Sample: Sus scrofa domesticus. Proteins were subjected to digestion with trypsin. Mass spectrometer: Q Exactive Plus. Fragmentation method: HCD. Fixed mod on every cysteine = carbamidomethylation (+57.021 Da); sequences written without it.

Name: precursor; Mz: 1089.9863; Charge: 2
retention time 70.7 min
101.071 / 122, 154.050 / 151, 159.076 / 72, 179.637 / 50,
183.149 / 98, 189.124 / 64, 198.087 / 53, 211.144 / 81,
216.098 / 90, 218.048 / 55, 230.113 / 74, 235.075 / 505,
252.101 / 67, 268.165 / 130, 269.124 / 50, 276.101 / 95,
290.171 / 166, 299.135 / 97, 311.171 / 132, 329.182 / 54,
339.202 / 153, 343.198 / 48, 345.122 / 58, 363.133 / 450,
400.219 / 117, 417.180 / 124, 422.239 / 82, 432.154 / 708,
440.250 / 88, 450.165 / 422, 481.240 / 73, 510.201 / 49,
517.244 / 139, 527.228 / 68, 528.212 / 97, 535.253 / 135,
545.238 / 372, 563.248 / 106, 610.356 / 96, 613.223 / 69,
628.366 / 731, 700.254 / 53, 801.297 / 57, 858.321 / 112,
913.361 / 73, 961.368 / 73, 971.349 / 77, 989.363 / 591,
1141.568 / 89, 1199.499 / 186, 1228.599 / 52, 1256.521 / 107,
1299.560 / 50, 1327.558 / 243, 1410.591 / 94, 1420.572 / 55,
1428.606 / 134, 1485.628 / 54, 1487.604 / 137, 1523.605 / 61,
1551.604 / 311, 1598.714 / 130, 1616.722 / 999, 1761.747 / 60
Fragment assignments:
mz,ion
101.07,imm. Q
159.08,int TG
183.15,int IP-28
189.12,y2
198.09,int QS-18
211.14,int IP
216.10,int QS
230.11,int GAT
235.08,b2
268.17,int PLG
276.10,int M[Oxidation]Q
290.17,y3
299.14,b3-64
311.17,int QSI-18
329.18,int QSI
339.20,int PLGA
343.20,y4-18
345.12,b3-18
363.13,b3
400.22,y5-18
432.15,b4-18
440.25,int PLGAT
450.17,b4
535.25,a5
545.24,b5-18
563.25,b5
610.36,y7-18
613.22,int PCMSH
628.37,y7
700.25,int PCMSHS
1141.57,y12
1228.60,y13
1420.57,b13
1487.60,b14-64
1523.61,a14
1551.60,b14
1598.71,y16-18
1616.72,y16
1761.75,b16
Proposed sequence: SM[Oxidation]QSIPCMSHSTGMPLGATGL
Conf.: 0.99
Modifications: oxidation on M2
Error: +0.1 ppm
Bonds covered: 11 of 20
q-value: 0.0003